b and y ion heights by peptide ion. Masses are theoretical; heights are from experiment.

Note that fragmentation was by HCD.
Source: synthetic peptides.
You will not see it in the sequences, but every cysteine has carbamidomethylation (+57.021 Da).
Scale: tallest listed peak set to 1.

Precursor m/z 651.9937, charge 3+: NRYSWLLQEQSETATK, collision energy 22
[820.4100:1.00] b6;[893.4211:0.69] y8;[1021.4796:0.61] y9;[933.4941:0.57] b7;[636.3199:0.42] y6
[764.3785:0.41] y7;[467.2507:0.39] b7++;[707.3260:0.34] b5;[511.2435:0.32] y9++;[595.8013:0.30] b9++
[410.7086:0.29] b6++;[1061.5527:0.20] b8;[531.2800:0.17] b8++;[567.7855:0.16] y10++;[549.2878:0.14] y5
[1134.5637:0.14] y10;[147.1128:0.13] y1;[420.2453:0.12] y4;[659.8306:0.11] b10++;[703.3466:0.09] b11++
[521.2466:0.08] b4;[624.3275:0.08] y11++;[248.1605:0.07] y2;[354.1666:0.07] b5++;[447.2142:0.04] y8++
[818.3917:0.04] b13++;[319.1976:0.03] y3;[904.4341:0.03] b15++

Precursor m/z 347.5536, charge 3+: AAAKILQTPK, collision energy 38
[244.1656:1.00] y2;[345.2133:0.27] y3;[147.1128:0.25] y1;[143.0815:0.20] b2;[586.3559:0.17] y5
[699.4399:0.15] y6;[473.2718:0.06] y4;[342.2136:0.02] b4;[414.2711:0.02] y7++;[455.2976:0.02] b5
[214.1186:0.01] b3

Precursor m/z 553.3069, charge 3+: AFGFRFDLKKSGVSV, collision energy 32
[720.4039:1.00] y13++;[205.1183:0.43] y2;[409.2607:0.39] y8++;[841.3992:0.36] b7;[618.3589:0.29] y11++
[793.9381:0.22] y14++;[727.4012:0.21] b13++;[118.0863:0.20] y1;[691.8932:0.16] y12++;[219.1128:0.15] b2
[770.9172:0.15] b14++;[576.3351:0.14] y6;[704.4301:0.08] y7;[677.8669:0.05] b12++;[540.3084:0.04] y10++
[954.4832:0.04] b8;[1082.5781:0.04] b9;[276.1343:0.03] b3;[352.7187:0.03] y7++;[448.2402:0.02] y5
[579.3038:0.02] b5;[605.8402:0.02] b10++;[649.3562:0.02] b11++;[817.5142:0.02] y8

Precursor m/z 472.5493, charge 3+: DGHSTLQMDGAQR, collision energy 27
[546.2631:1.00] y5;[431.2361:0.91] y4;[677.3035:0.85] y6;[739.3369:0.44] b7;[611.2784:0.40] b6
[498.1943:0.30] b5;[303.1775:0.12] y2;[370.1721:0.11] b7++;[175.1190:0.10] y1;[374.2146:0.10] y3
[310.1146:0.09] b3;[805.3621:0.08] y7;[306.1428:0.07] b6++;[397.1466:0.07] b4;[339.1554:0.06] y6++
[273.6352:0.03] y5++;[435.6924:0.03] b8++;[173.0557:0.02] b2;[216.1217:0.02] y4++;[403.1847:0.02] y7++
[870.3774:0.02] b8;[187.6110:0.01] y3++;[493.2058:0.01] b9++

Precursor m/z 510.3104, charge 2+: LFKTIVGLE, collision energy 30
[148.0604:1.00] y1;[759.4611:0.89] y7;[906.5295:0.19] y8;[872.5604:0.14] b8;[261.1445:0.13] y2
[702.4549:0.13] b6;[603.3865:0.10] b5;[417.2344:0.09] y4;[318.1660:0.08] y3;[490.3024:0.08] b4
[389.2547:0.06] b3;[380.2418:0.03] b7++

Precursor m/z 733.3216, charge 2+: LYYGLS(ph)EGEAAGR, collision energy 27
[595.2479:1.00] y11++;[277.1547:0.98] b2;[1026.4252:0.64] y10;[856.3196:0.48] y8;[560.2787:0.43] y6
[1189.4885:0.43] y11;[689.3213:0.28] y7;[374.2146:0.24] y4;[676.7795:0.19] y12++;[232.1404:0.18] y2
[303.1775:0.15] y3;[440.2180:0.15] b3;[175.1190:0.14] y1;[497.2395:0.11] b4;[969.4037:0.06] y9

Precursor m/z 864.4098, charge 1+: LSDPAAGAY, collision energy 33
[549.2667:1.00] y6;[555.2773:0.58] b6;[683.3359:0.55] b8;[612.2988:0.39] b7;[484.2402:0.37] b5
[316.1503:0.36] b3;[381.1768:0.20] y4;[413.2031:0.16] b4;[253.1183:0.13] y2;[182.0812:0.11] y1
[310.1397:0.07] y3;[664.2937:0.05] y7;[201.1234:0.04] b2;[452.2140:0.02] y5

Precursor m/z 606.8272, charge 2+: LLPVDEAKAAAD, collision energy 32
[493.7431:1.00] y10++;[790.3577:0.38] y8;[986.4789:0.15] y10;[227.1754:0.11] b2;[889.4261:0.11] y9
[205.0819:0.08] y2;[546.2882:0.08] y6;[475.2511:0.07] y5;[675.3308:0.06] y7;[134.0448:0.04] y1
[550.2852:0.02] y11++;[276.1190:0.01] y3

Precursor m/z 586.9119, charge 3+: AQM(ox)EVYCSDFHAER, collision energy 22
[780.3163:1.00] y12++;[200.1030:0.44] b2;[592.7431:0.44] y9++;[706.7986:0.32] y11++;[642.2773:0.21] y10++
[347.1384:0.09] b3;[511.2114:0.09] y8++;[330.1666:0.06] y5++;[476.1810:0.06] b4;[375.1987:0.03] y3

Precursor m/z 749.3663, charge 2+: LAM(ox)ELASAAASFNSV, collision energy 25
[645.3276:1.00] b6;[574.2905:0.91] b5;[205.1183:0.89] y2;[461.2065:0.84] b4;[874.4339:0.83] b9
[319.1612:0.68] y3;[945.4710:0.64] b10;[553.2617:0.60] y5;[803.3968:0.59] b8;[624.2988:0.56] y6
[695.3359:0.56] y7;[732.3597:0.40] b7;[853.4050:0.37] y9;[1032.5031:0.32] b11;[466.2296:0.23] y4
[118.0863:0.21] y1;[924.4421:0.20] y10;[332.1638:0.19] b3;[185.1284:0.09] b2

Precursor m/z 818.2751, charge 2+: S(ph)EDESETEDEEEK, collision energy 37
[1095.4324:1.00] y9;[879.3578:0.95] y7;[649.2675:0.66] y5;[778.3101:0.43] y6;[534.2406:0.41] y4
[1008.4004:0.39] y8;[276.1554:0.33] y2;[1224.4750:0.33] y10;[405.1980:0.27] y3;[1339.5020:0.24] y11
[147.1128:0.21] y1

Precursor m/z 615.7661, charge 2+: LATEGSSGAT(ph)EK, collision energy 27
[816.3135:1.00] y8;[1046.4038:0.76] y10;[185.1284:0.62] b2;[523.7055:0.55] y10++;[945.3561:0.31] y9
[286.1761:0.26] b3;[1117.4409:0.20] y11;[672.2600:0.19] y6;[759.2921:0.19] y7;[585.2280:0.16] y5
[415.2187:0.11] b4;[276.1554:0.07] y2;[559.2241:0.07] y11++;[472.2402:0.05] b5;[147.1128:0.04] y1
[457.1694:0.04] y3;[473.1817:0.03] y9++